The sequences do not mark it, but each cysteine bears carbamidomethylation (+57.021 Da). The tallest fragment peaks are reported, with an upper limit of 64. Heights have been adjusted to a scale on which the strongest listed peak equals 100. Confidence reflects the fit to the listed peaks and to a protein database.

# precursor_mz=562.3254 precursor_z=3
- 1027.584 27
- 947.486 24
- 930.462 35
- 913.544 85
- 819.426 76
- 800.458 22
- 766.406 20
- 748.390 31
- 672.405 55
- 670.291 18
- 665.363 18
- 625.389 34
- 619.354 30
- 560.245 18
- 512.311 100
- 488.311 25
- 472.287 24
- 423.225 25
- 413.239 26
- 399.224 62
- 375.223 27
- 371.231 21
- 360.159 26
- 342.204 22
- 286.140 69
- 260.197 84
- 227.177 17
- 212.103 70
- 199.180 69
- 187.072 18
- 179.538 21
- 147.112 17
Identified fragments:
| m/z | ion |
|---|---|
| 147.112 | y(1) |
| 187.072 | internal DA |
| 199.180 | a(2) |
| 227.177 | b(2) |
| 260.197 | y(2) |
| 286.140 | internal DAV |
| 342.204 | b(3) |
| 360.159 | internal MLD |
| 375.223 | y(3) |
| 399.224 | internal LDAV |
| 413.239 | b(4) |
| 488.311 | y(4) |
| 512.311 | b(5) |
| 619.354 | y(5) |
| 625.389 | b(6) |
| 748.390 | y(6) |
| 819.426 | y(7) |
| 930.462 | y(8)-NH3 |
| 947.486 | y(8) |
Ranking:
1) LLDAVLLQAEMLDLK (confidence 0.99)
Molecular formula: C76H133N17O23S; Calculated monoisotopic mass: 1683.9481 Da; Cleavages seen: 13 of 14; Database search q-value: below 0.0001

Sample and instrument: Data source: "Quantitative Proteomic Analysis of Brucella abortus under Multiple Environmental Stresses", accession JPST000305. Sample: Brucella abortus. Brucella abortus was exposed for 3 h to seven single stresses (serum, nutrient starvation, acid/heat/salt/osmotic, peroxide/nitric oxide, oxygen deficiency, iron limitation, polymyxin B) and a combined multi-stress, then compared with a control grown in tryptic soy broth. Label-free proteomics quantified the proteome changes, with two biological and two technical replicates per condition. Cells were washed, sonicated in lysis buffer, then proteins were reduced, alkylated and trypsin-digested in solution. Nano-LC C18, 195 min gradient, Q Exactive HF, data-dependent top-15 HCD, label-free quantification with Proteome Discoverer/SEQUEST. Conditions of this sample: strain: 104-M; material: cells. Digestion: trypsin.